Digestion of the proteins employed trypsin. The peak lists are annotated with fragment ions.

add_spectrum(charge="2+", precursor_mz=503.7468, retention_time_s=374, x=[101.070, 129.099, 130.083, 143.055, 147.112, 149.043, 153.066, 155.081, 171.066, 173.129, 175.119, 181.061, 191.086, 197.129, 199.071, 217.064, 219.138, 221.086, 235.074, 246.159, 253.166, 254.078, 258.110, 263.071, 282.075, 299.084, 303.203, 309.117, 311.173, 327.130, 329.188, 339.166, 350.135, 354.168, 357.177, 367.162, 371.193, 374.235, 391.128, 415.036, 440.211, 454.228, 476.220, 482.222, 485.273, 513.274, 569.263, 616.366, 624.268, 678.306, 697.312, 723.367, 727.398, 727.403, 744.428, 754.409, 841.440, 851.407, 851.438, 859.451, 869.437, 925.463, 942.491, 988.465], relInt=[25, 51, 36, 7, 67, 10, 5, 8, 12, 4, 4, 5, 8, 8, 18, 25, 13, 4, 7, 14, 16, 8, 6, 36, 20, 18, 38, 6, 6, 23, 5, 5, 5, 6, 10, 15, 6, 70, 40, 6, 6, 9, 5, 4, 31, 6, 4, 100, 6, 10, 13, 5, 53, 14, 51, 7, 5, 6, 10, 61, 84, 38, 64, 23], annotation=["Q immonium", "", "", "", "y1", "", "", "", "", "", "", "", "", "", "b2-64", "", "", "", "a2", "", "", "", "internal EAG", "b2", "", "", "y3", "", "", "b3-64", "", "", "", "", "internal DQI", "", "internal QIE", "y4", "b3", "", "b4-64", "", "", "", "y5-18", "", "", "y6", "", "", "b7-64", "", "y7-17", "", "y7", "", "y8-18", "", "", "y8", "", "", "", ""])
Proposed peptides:
- M[Oxidation]DQIEAGVK	0.99
Modified residues: oxidation on M1 | Calculated mass: 1005.4801 Da | Precursor mass error: -1.0 ppm | Intensity explained: 52% | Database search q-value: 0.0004 | Observed mass: 1005.479 Da | Cleavage: one end was not made by the enzyme | Stretches of unproven order: I4-E5, G7-V8